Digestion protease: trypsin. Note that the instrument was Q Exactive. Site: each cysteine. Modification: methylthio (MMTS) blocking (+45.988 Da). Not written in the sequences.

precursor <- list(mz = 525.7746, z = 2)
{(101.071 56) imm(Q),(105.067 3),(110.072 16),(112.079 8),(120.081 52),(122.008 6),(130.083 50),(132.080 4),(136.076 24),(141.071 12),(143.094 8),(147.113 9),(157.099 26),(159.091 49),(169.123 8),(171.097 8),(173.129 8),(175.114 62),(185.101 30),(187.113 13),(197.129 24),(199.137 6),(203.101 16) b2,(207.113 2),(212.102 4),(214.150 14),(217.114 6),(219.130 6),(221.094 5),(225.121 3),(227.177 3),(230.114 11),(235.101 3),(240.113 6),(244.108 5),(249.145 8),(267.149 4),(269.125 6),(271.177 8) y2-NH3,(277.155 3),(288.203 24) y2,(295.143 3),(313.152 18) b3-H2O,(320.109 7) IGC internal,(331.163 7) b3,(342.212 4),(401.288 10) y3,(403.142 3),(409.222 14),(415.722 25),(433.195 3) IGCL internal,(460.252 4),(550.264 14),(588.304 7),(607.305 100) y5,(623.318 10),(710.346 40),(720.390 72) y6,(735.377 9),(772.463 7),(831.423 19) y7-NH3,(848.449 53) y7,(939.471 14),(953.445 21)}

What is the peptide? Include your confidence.
#1 TTQIGCLLR (firm, 99%)
Likely co-fragmented peptide: VGWSVDFSR (2+), giving y3 409.222, y5 623.318, y6 710.346, y8 953.445